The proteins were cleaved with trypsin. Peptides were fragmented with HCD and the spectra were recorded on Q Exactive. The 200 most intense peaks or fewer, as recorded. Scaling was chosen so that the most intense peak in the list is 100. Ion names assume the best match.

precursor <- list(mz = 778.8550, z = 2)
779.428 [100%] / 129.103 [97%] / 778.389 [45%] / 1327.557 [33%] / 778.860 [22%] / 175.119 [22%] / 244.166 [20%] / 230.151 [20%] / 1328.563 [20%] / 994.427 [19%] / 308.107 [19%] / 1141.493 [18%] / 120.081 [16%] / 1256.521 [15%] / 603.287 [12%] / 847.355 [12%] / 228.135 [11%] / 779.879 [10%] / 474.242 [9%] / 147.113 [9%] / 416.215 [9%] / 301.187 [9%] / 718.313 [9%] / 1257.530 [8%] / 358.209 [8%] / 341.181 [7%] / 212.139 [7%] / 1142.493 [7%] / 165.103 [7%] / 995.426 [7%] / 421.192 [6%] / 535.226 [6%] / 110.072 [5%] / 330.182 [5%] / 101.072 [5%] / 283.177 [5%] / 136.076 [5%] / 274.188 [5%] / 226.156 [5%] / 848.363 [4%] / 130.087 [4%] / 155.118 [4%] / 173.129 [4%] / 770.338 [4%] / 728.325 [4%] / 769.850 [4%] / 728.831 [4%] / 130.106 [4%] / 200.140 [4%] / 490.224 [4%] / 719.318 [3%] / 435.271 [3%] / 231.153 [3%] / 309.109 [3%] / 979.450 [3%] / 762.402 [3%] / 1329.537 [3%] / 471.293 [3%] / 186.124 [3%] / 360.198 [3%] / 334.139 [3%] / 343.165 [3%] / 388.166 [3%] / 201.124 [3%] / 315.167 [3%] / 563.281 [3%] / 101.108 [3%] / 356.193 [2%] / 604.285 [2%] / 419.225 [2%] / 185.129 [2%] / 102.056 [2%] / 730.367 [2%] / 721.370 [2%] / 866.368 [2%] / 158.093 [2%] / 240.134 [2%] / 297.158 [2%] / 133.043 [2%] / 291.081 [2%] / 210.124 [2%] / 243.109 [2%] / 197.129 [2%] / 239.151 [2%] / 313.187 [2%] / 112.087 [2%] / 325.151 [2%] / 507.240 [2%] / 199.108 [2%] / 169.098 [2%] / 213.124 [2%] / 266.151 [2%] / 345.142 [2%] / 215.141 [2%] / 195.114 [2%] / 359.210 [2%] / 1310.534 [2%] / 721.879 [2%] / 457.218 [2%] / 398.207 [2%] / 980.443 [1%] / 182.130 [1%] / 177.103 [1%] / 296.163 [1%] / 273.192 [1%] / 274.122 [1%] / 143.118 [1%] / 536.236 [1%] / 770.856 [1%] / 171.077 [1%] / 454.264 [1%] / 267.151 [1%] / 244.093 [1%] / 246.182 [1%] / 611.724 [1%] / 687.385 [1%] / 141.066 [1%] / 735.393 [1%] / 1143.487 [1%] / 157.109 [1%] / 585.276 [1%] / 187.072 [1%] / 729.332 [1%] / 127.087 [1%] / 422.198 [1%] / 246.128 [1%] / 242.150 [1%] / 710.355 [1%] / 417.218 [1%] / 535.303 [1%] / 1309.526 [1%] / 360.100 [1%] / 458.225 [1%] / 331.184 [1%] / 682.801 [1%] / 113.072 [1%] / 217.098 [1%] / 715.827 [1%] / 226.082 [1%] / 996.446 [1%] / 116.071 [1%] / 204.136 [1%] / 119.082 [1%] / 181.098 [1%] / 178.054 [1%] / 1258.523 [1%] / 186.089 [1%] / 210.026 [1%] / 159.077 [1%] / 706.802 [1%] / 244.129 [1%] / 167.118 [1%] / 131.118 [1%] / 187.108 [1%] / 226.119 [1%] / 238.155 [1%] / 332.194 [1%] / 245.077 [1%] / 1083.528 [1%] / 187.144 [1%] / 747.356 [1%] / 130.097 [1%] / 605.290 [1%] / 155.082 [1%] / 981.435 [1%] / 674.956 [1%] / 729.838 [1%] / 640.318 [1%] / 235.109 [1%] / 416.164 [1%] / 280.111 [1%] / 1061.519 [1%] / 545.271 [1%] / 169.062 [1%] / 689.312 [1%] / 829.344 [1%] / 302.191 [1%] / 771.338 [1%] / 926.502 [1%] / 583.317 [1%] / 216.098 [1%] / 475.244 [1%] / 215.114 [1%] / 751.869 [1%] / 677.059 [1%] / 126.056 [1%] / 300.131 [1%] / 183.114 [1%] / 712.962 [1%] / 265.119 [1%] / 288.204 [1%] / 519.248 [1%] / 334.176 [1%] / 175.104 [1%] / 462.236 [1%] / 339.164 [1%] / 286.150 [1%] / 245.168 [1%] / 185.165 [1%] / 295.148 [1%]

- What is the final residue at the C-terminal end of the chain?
  Arginine (R).

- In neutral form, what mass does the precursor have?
  That works out to 1555.695 Da: (m/z − 1.00728) × 2.

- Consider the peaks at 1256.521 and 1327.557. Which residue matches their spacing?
  It works out to 71.036, which fits alanine (A) (residue mass 71.037).

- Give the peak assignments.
  175.119: y1; 360.198: y3; 474.242: y4; 603.287: y5; 718.313: y6; 847.355: y7; 994.427: y8; 1141.493: y9; 1256.521: y10; 1327.557: y11; 728.325: y12^2; 230.151: b2; 301.187: b3; 416.215: b4; 563.281: b5; 710.355: b6; 157.109: y1-H2O; 158.093: y1-NH3; 286.150: y2-NH3; 457.218: y4-NH3; 585.276: y5-H2O; 829.344: y7-H2O; 1310.534: y11-NH3; 212.139: b2-H2O; 213.124: b2-NH3; 283.177: b3-H2O; 398.207: b4-H2O; 545.271: b5-H2O; 273.192: a3; 769.850: precursor-H2O^2; 770.338: precursor-NH3^2; 159.077: internal AD-CO; 186.089: internal GQ; 187.072: internal AD; 200.140: internal KA; 216.098: internal EN-CO; 226.082: internal EN-H2O; 244.093: internal EN; 245.077: internal ED; 300.131: internal NGQ; 315.167: internal KAD; 334.139: internal ADF; 462.236: internal KADF; 101.072: imm(Q); 101.108: imm(K); 102.056: imm(E); 112.087: imm(R-NH3); 120.081: imm(F); 231.153: b2 13C; 302.191: b3 13C; 417.218: b4 13C; 458.225: y4-NH3 13C; 475.244: y4 13C; 604.285: y5 13C; 605.290: y5 13C2; 719.318: y6 13C; 728.831: y12^2 13C; 729.332: y12^2 13C2; 729.838: y12^2 13C3; 848.363: y7 13C; 995.426: y8 13C; 1142.493: y9 13C; 1143.487: y9 13C2; 1257.530: y10 13C; 1258.523: y10 13C2; 1328.563: y11 13C

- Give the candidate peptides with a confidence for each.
  TKADFFEDENGQR [99%]

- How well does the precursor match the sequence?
  The error is +3.3 ppm relative to the theoretical m/z of 778.8524.

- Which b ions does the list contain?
  b2, b3, b4, b5 and b6.